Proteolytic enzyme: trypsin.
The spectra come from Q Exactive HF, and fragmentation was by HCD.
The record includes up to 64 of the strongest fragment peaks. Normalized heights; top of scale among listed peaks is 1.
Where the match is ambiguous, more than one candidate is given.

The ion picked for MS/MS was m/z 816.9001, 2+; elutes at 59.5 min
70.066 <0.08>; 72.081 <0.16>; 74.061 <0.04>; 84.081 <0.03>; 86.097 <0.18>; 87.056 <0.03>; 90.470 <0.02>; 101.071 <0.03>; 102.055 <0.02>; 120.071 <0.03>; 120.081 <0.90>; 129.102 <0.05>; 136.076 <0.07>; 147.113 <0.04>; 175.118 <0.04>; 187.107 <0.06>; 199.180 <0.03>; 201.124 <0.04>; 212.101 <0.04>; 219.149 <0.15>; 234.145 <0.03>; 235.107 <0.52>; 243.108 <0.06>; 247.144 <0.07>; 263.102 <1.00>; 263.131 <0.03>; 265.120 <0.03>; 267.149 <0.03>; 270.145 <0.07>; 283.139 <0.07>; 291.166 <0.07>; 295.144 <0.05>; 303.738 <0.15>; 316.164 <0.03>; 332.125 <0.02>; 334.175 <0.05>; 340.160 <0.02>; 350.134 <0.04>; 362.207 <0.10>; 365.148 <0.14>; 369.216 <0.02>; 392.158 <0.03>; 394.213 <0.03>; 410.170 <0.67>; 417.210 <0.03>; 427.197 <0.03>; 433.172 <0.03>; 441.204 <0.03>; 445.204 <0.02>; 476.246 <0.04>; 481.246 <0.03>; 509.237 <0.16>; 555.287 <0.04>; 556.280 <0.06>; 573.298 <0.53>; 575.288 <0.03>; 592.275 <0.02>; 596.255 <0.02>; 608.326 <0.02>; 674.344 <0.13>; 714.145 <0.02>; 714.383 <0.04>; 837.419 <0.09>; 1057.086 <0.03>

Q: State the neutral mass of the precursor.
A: First m/z − 1.00728, then × 2: 1631.786 Da.

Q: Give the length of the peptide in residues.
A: Residues: 15.

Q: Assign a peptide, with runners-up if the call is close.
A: DFFVSTVYTPNAGSK
P(correct): 0.98

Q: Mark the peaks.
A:
  70.066 imm(P)
  72.081 imm(V)
  74.061 imm(T)
  84.081 imm(K-NH3)
  87.056 imm(N)
  120.081 imm(F)
  129.102 y1-H2O
  136.076 imm(Y)
  147.113 y1
  187.107 internal-VS
  201.124 internal-TV
  212.101 internal-PN
  219.149 internal-FV-CO
  234.145 y2
  235.107 a2
  243.108 internal-NAG
  247.144 internal-FV
  263.102 b2
  265.120 internal-YT
  267.149 internal-FF-CO
  283.139 internal-PNA
  291.166 y3
  295.144 internal-FF
  316.164 internal-FVS-H2O
  334.175 internal-FVS
  340.160 internal-PNAG
  362.207 y4
  392.158 b3-H2O
  394.213 internal-FFV
  410.170 b3
  476.246 y5
  481.246 a4
  509.237 b4
  555.287 y6-H2O
  573.298 y6
  674.344 y7

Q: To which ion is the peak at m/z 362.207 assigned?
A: The m/z 362.207 peak is y4, meaning the last 4 residues (AGSK), charge 1+.

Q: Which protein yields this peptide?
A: Exonuclease III (XthA) (R53137_KAKDMLNK_00362, A0ABM9MPM8), residues 118 to 132 (shared; other genes: 1).

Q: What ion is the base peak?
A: m/z 263.102 = b2; the first 2 residues (DF), charge 1+.

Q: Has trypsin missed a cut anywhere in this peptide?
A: It has none.